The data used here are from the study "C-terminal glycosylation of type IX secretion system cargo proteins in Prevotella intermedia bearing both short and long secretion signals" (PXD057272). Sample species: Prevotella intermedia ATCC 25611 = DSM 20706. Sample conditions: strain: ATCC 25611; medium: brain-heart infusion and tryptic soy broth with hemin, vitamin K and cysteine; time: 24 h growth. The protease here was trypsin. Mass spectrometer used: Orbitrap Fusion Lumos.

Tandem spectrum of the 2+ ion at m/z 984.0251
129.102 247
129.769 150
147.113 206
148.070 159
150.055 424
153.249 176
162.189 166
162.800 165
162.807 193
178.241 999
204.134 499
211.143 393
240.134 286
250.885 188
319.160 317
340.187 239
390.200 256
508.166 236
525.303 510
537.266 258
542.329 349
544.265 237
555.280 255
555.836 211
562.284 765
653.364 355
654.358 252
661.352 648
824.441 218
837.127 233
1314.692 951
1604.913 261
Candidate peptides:
1) [Delta:H(2)C(2)]-LAEKGQPAGDLTVVTAADGK (85%)
PTMs: an acetaldehyde adduct on the N-terminus
Calculated mass: 1966.0371 Da
Backbone bonds with an ion: 10 of 19
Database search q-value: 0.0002
Observed mass: 1966.036 Da
Peak assignments: {"y1": 147.113, "y2": 204.134, "y3": 319.160, "y4": 390.200, "y6": 562.284, "y7": 661.352, "y14": 1314.692, "b2": 211.143, "b3": 340.187, "b5": 525.303, "b6": 653.364, "y1-18": 129.102, "internal PAGDLT": 555.280}